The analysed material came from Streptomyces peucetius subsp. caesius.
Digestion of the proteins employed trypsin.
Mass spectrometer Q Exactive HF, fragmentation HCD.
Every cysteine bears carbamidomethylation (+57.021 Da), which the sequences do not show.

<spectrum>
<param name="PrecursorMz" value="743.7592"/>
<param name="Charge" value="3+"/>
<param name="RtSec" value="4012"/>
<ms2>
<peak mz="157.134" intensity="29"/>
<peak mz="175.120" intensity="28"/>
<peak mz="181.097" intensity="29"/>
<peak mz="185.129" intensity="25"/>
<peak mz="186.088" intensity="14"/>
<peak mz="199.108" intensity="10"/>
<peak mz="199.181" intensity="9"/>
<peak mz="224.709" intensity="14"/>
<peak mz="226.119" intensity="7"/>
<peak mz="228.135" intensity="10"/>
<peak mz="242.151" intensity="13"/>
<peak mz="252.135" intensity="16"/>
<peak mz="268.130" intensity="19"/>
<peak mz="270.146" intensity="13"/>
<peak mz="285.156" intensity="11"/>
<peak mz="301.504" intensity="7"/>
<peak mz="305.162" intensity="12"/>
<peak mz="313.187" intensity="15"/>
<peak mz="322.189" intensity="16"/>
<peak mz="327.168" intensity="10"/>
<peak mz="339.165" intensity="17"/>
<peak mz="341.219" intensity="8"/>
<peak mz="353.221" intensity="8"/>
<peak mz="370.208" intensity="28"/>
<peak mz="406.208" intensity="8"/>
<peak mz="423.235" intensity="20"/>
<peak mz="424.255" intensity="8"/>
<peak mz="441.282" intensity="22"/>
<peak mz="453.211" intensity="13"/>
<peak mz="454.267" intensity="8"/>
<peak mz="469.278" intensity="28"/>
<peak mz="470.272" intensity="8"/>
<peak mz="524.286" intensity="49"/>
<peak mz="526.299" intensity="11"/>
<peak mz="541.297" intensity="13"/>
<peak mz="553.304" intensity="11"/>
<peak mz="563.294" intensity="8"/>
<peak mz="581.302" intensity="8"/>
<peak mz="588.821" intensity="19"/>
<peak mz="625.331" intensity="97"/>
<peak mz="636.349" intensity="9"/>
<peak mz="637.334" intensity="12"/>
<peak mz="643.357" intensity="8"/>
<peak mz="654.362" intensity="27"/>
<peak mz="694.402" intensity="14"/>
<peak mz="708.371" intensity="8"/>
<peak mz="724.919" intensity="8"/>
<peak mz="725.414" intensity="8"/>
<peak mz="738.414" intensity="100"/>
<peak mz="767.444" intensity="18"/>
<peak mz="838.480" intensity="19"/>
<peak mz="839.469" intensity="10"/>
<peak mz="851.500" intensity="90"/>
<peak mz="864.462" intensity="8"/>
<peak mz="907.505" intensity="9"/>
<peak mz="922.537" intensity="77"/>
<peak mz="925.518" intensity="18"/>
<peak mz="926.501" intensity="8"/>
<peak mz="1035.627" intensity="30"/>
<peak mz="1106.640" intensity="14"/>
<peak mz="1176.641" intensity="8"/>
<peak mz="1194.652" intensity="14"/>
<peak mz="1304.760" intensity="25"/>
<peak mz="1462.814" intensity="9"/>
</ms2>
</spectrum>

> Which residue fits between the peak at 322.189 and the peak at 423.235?
The residue mass of threonine (T) is 101.048, which matches the gap of 101.046.

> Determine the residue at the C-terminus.
R = arginine.

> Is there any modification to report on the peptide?
No modification to report.

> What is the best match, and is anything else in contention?
ALQGVGGAIASPTALALITTTFR
Estimated confidence: very high

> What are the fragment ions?
y6 = 738.414, y5 = 625.331, y7 = 851.500, y8 = 922.537, y4 = 524.286, y9 = 1035.627, internal PT-H2O = 181.097, a2 = 157.134, b4 = 370.208, b5 = 469.278, y1 = 175.120, b8 = 654.362, b2 = 185.129, y12 = 1304.760, a5 = 441.282, y3 = 423.235, b10 = 838.480, b9 = 767.444, b11 = 925.518, internal PTA-H2O = 252.135, y2 = 322.189, b3 = 313.187, internal QG = 186.088, b14 = 1194.652, internal LQ = 242.151, internal PTA = 270.146, y2-NH3 = 305.162, b8-NH3 = 637.334, b6 = 526.299, internal QGV = 285.156, internal PT = 199.108, b11-H2O = 907.505, y14 = 1462.814, b8-H2O = 636.349, y3-NH3 = 406.208, internal PTALA = 454.267, b14-H2O = 1176.641

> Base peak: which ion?
The annotation at m/z 738.414 is y6, which stands for the last 6 residues (ITTTFR), charge 1+.